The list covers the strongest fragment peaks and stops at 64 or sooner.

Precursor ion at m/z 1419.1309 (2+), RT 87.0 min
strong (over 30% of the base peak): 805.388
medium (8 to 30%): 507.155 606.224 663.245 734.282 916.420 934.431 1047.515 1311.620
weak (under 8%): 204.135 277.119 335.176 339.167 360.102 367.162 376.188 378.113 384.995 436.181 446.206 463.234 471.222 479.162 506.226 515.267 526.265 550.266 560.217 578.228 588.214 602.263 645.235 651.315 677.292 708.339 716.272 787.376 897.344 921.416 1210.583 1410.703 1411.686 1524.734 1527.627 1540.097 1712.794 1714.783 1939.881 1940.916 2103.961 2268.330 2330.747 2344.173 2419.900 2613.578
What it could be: {"C(pyrocam)SFEVGAYDLGMNVTYLEPGTSQMGK": 0.70, "something else": 0.30}
Fragment annotation: 805.39 -> y8, 507.16 -> b4, 663.25 -> b6, 734.28 -> b7, 934.43 -> y9, 606.22 -> b5, 1311.62 -> y12, 916.42 -> y9-18, 1047.52 -> y10, 787.38 -> y8-18, 378.11 -> b3, 1712.79 -> y16, 1210.58 -> y11, 550.27 -> y5, 360.10 -> b3-18, 277.12 -> int. FE, 1524.73 -> y14, 588.21 -> b5-18, 602.26 -> int. PGTSQM, 645.24 -> b6-18, 471.22 -> int. PGTSQ, 335.18 -> y3, 651.32 -> y6, 716.27 -> b7-18, 463.23 -> y4, 578.23 -> a5, 204.14 -> y2, 708.34 -> y7, 446.21 -> y4-17, 1410.70 -> y13, 897.34 -> b8, 1940.92 -> y18, 2103.96 -> y19, 376.19 -> int. FEV, 479.16 -> a4

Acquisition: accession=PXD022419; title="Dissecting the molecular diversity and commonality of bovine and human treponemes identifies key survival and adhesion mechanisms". Conditions of this sample: organism: Treponema phagedenis; material: cell pellet. Proteolytic enzyme: trypsin. The experiment used Q Exactive as its mass spectrometer.